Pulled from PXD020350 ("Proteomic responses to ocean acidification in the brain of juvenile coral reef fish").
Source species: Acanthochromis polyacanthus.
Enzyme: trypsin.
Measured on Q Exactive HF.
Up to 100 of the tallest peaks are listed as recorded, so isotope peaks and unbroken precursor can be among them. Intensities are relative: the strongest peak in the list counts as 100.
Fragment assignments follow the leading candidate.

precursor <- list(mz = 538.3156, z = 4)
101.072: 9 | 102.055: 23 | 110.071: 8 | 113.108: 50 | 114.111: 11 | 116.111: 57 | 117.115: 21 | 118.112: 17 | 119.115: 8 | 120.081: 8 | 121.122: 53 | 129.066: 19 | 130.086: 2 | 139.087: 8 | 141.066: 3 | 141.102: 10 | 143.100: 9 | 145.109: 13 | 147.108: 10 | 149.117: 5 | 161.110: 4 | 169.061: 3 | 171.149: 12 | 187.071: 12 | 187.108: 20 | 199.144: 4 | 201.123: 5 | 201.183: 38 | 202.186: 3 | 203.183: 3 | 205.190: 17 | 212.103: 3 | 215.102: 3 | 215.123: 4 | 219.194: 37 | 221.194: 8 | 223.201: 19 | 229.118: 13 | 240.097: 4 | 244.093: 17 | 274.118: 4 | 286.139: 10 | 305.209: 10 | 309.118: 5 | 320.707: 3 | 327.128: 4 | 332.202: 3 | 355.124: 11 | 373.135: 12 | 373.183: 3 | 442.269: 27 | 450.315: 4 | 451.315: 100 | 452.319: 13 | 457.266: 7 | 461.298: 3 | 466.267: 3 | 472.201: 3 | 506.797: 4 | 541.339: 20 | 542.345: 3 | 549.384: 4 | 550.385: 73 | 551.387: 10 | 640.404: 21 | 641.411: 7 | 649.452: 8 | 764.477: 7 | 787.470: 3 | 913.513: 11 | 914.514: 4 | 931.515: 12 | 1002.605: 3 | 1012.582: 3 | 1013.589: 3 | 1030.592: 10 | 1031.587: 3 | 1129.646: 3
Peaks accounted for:
y1 +K(itraq8): 451.315
y2 +V: 550.385
y3 +V: 649.452
y4 +D: 764.477
b1 +(itraq8)-H: 442.269
b2 +V: 541.339
b3 +V: 640.404
b3^2+: 320.707
b4 +F: 787.470
b6 +GS: 931.515
b6^2+: 466.267
b7 +V: 1030.592
b8 +V: 1129.646
b6-18: 913.513
b6-18^2+: 457.266
b7-18: 1012.582
b7-18^2+: 506.797
int. GA-28: 101.072
int. GA: 129.066
int. EG-18: 169.061
int. VV-28: 171.149
int. EG: 187.071
int. SV: 187.108
int. VV: 199.144
int. VE-28: 201.123
int. DV: 215.102
int. VE: 229.118
int. GAD: 244.093
int. VEG: 286.139
int. EGAD: 373.135
imm. E: 102.055
imm. H: 110.071
cleaved tag: 305.209
reporter: 113.108
reporter: 114.111
reporter: 116.111
reporter: 117.115
reporter: 118.112
reporter: 119.115
reporter: 121.122
y1 iso1: 452.319
b2 iso1: 542.345
y2 iso1: 551.387
b3 iso1: 641.411
b6-18 iso1: 914.514
b7-18 iso1: 1013.589
b7 iso1: 1031.587
Call: (itraq8)-HVVFGSVVEGADVVK(itraq8) - 99%
PTMs: an iTRAQ 8-plex tag on the N-terminus and an iTRAQ 8-plex tag on K15
Elemental formula: C84[13C]14H160N24[15N]2O27
Monoisotopic mass: 2149.2357 Da
Error: -1.1 ppm
Intensity explained: 75%
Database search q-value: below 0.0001
Measured neutral mass: 2149.233 Da